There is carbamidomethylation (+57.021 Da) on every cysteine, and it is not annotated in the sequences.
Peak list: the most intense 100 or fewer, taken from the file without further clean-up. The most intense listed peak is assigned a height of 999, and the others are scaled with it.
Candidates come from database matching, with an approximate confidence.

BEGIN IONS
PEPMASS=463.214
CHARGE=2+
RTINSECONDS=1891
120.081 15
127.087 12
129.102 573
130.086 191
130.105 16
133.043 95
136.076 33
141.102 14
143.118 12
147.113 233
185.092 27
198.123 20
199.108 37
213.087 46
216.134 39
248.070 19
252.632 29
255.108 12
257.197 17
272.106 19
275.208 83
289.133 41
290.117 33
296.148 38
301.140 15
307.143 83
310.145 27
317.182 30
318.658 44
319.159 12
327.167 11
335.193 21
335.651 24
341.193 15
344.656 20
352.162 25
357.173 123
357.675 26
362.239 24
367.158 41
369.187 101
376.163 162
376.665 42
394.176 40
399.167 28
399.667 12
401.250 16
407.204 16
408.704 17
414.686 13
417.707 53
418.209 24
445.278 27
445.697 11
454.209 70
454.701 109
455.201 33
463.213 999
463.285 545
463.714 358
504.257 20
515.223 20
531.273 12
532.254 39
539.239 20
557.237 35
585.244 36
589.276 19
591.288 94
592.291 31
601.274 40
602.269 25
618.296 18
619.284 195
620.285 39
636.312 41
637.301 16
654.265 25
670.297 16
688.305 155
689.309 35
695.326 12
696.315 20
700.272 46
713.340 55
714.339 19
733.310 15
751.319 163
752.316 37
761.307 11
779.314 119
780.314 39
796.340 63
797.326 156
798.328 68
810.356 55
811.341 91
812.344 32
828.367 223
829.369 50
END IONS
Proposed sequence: PDRYSCK 0.99
Modifications: only the fixed ones | Calculated monoisotopic mass: 924.4124 Da | Share of listed intensity explained: 70% | Source protein: Transcriptional repressor CTCFL-like (LOC113503682, A0A7E5WLA4) | Position in protein: 393-399 | Precursor neutral mass: 924.413 Da | Cleavage: one end was not made by the enzyme
Fragment matches: 463.21 = parent++, 129.10 = y1-H2O, 463.71 = parent++ isotope, 147.11 = y1, 828.37 = y6, 619.28 = b5, 130.09 = y1-NH3, 751.32 = a6, 376.16 = y3-H2O, 357.17 = y5++, 779.31 = b6, 454.70 = parent-NH3++, 369.19 = b3, 133.04 = imm(C(cam)), 591.29 = a5, 811.34 = y6-NH3, 307.14 = y2, 454.21 = parent-H2O++, 810.36 = y6-H2O, 713.34 = y5, 829.37 = y6 isotope, 213.09 = b2, 289.13 = y2-H2O, 394.18 = y3, 601.27 = b5-H2O, 532.25 = b4, 620.29 = b5 isotope, 780.31 = b6 isotope, 752.32 = a6 isotope, 557.24 = y4, 136.08 = imm(Y), 455.20 = parent-NH3++ isotope, 290.12 = y2-NH3, 812.34 = y6-NH3 isotope, 592.29 = a5 isotope, 310.15 = b5++, 185.09 = a2, 357.68 = y5++ isotope, 352.16 = b3-NH3, 515.22 = b4-NH3, 696.32 = y5-NH3, 504.26 = a4, 714.34 = y5 isotope, 248.07 = int. SC, 407.20 = int. RYS, 130.11 = y1-H2O isotope, 301.14 = b5-H2O++, 341.19 = a3, 414.69 = y6++, 695.33 = y5-H2O, 761.31 = b6-H2O

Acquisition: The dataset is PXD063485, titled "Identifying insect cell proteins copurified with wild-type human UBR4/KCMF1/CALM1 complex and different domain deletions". The sample was prepared from Trichoplusia ni. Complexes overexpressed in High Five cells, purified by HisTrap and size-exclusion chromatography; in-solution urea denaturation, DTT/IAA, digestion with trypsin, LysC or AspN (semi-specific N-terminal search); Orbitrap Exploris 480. Sample conditions: strain: High Five cells; material: purified recombinant human UBR4/KCMF1/CALM1 complex with copurified insect proteins; extract: HisTrap affinity and size-exclusion purification. The proteins underwent trypsin digestion. Instrument: Orbitrap Exploris 480 (fragmentation by HCD).